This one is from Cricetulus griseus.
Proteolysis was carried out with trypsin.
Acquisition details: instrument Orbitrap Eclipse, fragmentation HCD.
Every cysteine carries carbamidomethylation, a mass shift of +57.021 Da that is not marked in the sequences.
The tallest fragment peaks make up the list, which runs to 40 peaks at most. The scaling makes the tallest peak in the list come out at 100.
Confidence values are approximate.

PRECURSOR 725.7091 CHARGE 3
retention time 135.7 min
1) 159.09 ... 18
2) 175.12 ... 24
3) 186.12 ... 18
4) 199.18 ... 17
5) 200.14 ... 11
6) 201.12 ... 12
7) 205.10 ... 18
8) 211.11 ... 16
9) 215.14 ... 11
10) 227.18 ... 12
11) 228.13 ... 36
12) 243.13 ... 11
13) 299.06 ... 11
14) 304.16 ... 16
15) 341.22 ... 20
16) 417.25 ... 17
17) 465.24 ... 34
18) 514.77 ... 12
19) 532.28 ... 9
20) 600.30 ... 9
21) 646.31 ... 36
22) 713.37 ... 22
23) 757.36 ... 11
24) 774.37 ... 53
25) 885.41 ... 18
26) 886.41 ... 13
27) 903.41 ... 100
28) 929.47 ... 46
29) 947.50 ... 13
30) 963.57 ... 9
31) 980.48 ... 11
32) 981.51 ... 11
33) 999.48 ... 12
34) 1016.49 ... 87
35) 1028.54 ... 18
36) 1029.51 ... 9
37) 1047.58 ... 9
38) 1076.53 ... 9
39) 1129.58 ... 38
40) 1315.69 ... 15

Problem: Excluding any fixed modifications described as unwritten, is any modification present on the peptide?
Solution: Negative.

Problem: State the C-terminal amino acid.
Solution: R = arginine.

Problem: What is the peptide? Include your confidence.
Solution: VQSGLDLFSVLLEQNDLER
Estimated confidence: secure
Lower-ranked matches: n/a

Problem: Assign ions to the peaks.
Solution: y7 = 903.41; y8 = 1016.49; y6 = 774.37; b9-H2O = 929.47; y9 = 1129.58; b2 = 228.13; y5 = 646.31; y1 = 175.12; b7 = 713.37; b10-H2O = 1028.54; y7-H2O = 885.41; internal LL-CO = 199.18; y3 = 417.25; y2 = 304.16; b2-NH3 = 211.11; y11 = 1315.69; b9 = 947.50; y7-NH3 = 886.41; internal LL = 227.18; y8-NH3 = 999.48; internal LE = 243.13; internal LE-CO = 215.14; y6-NH3 = 757.36; a2 = 200.14; y4 = 532.28; b6 = 600.30; b10-NH3 = 1029.51